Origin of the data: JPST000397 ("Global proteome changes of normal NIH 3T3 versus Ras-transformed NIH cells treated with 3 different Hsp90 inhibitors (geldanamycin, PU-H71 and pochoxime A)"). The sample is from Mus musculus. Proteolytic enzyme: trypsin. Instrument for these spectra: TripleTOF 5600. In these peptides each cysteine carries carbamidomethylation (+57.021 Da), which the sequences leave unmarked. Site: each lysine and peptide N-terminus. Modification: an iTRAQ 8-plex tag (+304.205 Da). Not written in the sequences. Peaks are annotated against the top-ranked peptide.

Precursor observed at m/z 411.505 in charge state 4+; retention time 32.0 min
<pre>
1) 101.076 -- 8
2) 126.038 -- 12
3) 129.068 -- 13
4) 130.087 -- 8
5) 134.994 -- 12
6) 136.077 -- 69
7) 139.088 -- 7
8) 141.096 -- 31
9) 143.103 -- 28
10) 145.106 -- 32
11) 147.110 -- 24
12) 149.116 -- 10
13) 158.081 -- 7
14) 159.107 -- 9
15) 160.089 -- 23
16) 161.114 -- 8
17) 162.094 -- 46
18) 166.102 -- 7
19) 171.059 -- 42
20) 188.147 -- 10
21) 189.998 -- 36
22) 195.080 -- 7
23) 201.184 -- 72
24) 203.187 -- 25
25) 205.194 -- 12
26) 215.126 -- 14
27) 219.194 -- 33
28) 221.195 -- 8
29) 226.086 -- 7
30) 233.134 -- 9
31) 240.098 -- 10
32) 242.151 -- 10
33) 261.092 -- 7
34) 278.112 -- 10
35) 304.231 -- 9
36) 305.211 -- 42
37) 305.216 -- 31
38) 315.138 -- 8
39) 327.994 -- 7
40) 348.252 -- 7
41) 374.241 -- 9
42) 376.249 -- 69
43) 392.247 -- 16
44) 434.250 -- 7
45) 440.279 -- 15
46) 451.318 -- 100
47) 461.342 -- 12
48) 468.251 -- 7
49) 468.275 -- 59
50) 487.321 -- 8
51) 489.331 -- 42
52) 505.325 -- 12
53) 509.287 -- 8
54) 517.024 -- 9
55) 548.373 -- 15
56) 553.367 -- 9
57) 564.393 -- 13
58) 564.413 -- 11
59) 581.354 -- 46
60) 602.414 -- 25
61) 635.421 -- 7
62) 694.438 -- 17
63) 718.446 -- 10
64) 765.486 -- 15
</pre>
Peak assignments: {"y1": 451.318, "y2": 564.393, "b1": 468.275, "b2": 581.354, "b3": 694.438, "a1": 440.279, "a2": 553.367, "Imm-Y": 136.077, "whole tag": 305.211}
Ranked matches: {"YLLQEQLK": "99%"}
PTMs: only the fixed ones
Theoretical neutral mass: 1641.9915 Da
Bonds covered: 5 of 7
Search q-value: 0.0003
Protein: Lon protease homolog, mitochondrial (Lonp1, Q8CGK3)
Residues: 383-390
Organism: Mus musculus
Neutral mass: 1641.991 Da